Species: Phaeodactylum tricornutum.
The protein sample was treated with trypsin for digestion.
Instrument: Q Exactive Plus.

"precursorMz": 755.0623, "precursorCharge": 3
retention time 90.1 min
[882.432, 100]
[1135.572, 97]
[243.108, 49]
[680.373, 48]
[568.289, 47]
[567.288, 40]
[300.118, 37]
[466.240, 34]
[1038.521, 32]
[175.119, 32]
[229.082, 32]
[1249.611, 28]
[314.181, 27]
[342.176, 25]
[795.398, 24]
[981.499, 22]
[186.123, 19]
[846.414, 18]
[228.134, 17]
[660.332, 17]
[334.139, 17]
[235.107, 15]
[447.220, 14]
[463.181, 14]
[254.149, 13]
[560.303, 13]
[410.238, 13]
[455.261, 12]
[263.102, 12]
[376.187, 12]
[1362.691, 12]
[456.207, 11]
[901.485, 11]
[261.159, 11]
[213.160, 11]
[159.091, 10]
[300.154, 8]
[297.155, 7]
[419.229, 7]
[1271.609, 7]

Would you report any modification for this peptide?
The answer is no.

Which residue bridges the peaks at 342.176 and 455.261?
Between the peaks lies a gap of 113.085, matching leucine or isoleucine (L/I), for which the residue mass is 113.084.

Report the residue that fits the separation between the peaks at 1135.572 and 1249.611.
The distance between the peaks is 114.039, which fits the residue mass of asparagine (N), 114.043.

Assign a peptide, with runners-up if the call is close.
GANVLADFLLNPGVSDLTGSFR 0.99

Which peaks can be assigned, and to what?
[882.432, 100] [y8+]
[1135.572, 97] [y11+]
[243.108, 49] [b3+]
[680.373, 48] [y6+]
[568.289, 47] [y11++]
[567.288, 40] [y5+]
[300.118, 37] [unassigned]
[466.240, 34] [y4+]
[1038.521, 32] [y10+]
[175.119, 32] [y1+]
[229.082, 32] [unassigned]
[1249.611, 28] [y12+]
[314.181, 27] [a4+]
[342.176, 25] [b4+]
[795.398, 24] [y7+]
[981.499, 22] [y9+]
[186.123, 19] [unassigned]
[846.414, 18] [unassigned]
[228.134, 17] [int LN]
[660.332, 17] [unassigned]
[334.139, 17] [int ADF]
[235.107, 15] [int SF]
[447.220, 14] [int LADF]
[463.181, 14] [unassigned]
[254.149, 13] [int PGV]
[560.303, 13] [unassigned]
[410.238, 13] [unassigned]
[455.261, 12] [b5+]
[263.102, 12] [int DF]
[376.187, 12] [int DFL]
[1362.691, 12] [y13+]
[456.207, 11] [int PGVSD]
[901.485, 11] [b9+]
[261.159, 11] [int FL]
[213.160, 11] [int VL]
[159.091, 10] [unassigned]
[300.154, 8] [int LAD]
[297.155, 7] [unassigned]
[419.229, 7] [unassigned]
[1271.609, 7] [unassigned]

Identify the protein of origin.
Dolichol-phosphate mannosyltransferase subunit 1 (PTTT1_LOCUS54530, A0A8J9SJG5), residues 143 to 164.

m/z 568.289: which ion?
m/z 568.289 is due to y11++, that is, the last 11 residues (PGVSDLTGSFR), charge 2+.